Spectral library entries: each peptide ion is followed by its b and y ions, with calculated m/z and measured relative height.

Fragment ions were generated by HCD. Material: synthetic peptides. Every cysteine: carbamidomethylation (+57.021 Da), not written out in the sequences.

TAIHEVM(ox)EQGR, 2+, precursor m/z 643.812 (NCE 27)
173.092 [11] b2
175.119 [2] y1
232.140 [4] y2
286.176 [6] b3
360.199 [7] y3
423.235 [20] b4
489.242 [5] y4
501.227 [100] y8^2+
552.278 [18] b5
557.769 [48] y9^2+
593.288 [9] y10^2+
636.277 [15] y5
651.346 [10] b6
735.345 [22] y6
798.381 [4] b7
864.388 [38] y7
927.424 [3] b8
1001.447 [28] y8
1055.483 [2] b9
1112.504 [1] b10
1114.531 [2] y9

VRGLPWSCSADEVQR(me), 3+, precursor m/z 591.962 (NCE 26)
189.135 [24] y1
262.171 [28] b5^2+
317.193 [18] y2
355.211 [26] b6^2+
366.188 [21] y6^2+
398.727 [39] b7^2+
409.704 [5] y7^2+
416.262 [26] y3
426.282 [55] b4
478.742 [19] b8^2+
489.719 [27] y8^2+
522.258 [17] b9^2+
533.235 [9] y9^2+
545.304 [36] y4
660.331 [98] y5
674.801 [18] y11^2+
709.414 [59] b6
731.368 [75] y6
796.446 [51] b7
818.400 [100] y7
956.477 [9] b8
978.431 [37] y8
1065.463 [27] y9

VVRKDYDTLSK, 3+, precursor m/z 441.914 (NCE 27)
147.113 [21] y1
199.144 [6] b2
234.145 [27] y2
242.174 [1] b4^2+
299.687 [32] b5^2+
347.229 [9] y3
355.245 [3] b3
363.687 [3] y6^2+
381.219 [13] b6^2+
438.732 [43] b7^2+
448.277 [34] y4
483.340 [8] b4
485.248 [1] y8^2+
489.256 [16] b8^2+
545.798 [16] b9^2+
563.304 [71] y5
589.314 [19] b10^2+
612.833 [100] y10^2+
726.367 [16] y6
761.430 [3] b6
841.394 [4] y7
876.457 [7] b7
977.505 [4] b8